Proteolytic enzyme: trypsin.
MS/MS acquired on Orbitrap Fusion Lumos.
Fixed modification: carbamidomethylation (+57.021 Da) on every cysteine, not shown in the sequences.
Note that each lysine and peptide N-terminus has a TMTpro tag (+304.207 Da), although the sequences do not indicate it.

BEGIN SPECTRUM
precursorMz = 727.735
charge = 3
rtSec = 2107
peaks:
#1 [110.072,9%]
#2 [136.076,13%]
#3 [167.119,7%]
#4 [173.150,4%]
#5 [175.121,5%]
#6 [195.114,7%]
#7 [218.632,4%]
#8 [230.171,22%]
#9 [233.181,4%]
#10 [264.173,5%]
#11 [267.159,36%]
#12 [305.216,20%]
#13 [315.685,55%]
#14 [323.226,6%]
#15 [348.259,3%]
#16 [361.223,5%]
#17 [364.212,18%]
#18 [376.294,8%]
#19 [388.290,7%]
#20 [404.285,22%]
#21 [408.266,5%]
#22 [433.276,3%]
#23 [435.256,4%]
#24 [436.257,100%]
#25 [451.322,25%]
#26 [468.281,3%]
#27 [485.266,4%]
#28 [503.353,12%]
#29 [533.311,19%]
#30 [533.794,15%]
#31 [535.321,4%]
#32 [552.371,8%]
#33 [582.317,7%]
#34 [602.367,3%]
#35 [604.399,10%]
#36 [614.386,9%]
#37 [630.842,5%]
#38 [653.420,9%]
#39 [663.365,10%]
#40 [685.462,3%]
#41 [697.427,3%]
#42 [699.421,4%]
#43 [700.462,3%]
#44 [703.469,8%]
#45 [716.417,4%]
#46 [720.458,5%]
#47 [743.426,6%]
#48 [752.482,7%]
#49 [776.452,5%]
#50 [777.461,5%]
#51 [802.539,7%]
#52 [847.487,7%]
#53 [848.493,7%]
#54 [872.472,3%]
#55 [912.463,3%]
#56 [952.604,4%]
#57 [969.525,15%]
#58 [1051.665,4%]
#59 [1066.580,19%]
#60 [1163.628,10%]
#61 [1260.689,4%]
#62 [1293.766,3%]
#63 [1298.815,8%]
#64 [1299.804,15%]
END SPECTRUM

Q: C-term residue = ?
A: Lysine (K).

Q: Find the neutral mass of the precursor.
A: From (m/z − 1.00728) × 3 we get 2180.183 Da.

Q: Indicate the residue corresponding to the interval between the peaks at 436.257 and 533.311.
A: The residue mass of proline (P) is 97.053, which matches the gap of 97.054.

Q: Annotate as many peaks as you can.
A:
136.08 immonium Y
305.22 cleaved tag
408.27 a1
436.26 b1
451.32 y1
485.27 y5²⁺
533.31 b2
533.79 y6²⁺
582.32 y7²⁺
602.37 a3
614.39 y2
630.84 y8²⁺
743.43 y3
872.47 y4
969.53 y5
1066.58 y6
1163.63 y7
1260.69 y8

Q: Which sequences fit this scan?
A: MPPPPPPPPPEEYK [very high]

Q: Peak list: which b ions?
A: b1 and b2.

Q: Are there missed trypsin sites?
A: Missed sites: 0.